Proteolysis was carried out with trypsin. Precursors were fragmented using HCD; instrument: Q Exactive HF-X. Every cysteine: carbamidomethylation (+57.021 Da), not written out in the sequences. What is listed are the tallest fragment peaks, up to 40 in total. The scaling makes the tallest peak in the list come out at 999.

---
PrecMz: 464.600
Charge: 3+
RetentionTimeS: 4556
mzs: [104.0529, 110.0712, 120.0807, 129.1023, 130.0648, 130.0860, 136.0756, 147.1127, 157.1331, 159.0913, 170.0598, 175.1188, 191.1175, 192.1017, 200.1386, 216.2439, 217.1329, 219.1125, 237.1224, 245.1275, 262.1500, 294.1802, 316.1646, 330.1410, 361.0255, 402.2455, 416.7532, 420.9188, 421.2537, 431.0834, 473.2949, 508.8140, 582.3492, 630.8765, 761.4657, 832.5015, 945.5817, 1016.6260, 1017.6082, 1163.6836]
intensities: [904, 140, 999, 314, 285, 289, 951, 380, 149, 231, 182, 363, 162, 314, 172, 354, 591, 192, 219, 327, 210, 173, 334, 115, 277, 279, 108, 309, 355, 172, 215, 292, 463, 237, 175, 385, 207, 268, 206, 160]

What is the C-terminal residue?
Lysine, i.e. K.

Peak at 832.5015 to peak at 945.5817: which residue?
The residue mass of leucine or isoleucine (L/I) is 113.0841, which matches the gap of 113.0802.

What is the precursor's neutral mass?
Take the m/z, subtract 1.00728, multiply what remains by 3, and you get 1390.778 Da.

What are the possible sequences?
MPFALATRPLFK
Probability: 99%
Other contenders: none

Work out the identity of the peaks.
m/z 104.0529: imm(M)
m/z 120.0807: imm(F)
m/z 129.1023: y1-H2O+
m/z 130.0860: y1-NH3+
m/z 147.1127: y1+
m/z 191.1175: FA-CO internal
m/z 217.1329: PF-CO internal
m/z 219.1125: FA internal
m/z 245.1275: PF internal
m/z 294.1802: y2+
m/z 316.1646: PFA internal
m/z 416.7532: y7++
m/z 420.9188: y11+++
m/z 421.2537: y11+++ isotope
m/z 473.2949: y8++
m/z 508.8140: y9++
m/z 582.3492: y10++
m/z 630.8765: y11++
m/z 761.4657: y6+
m/z 832.5015: y7+
m/z 945.5817: y8+
m/z 1016.6260: y9+
m/z 1163.6836: y10+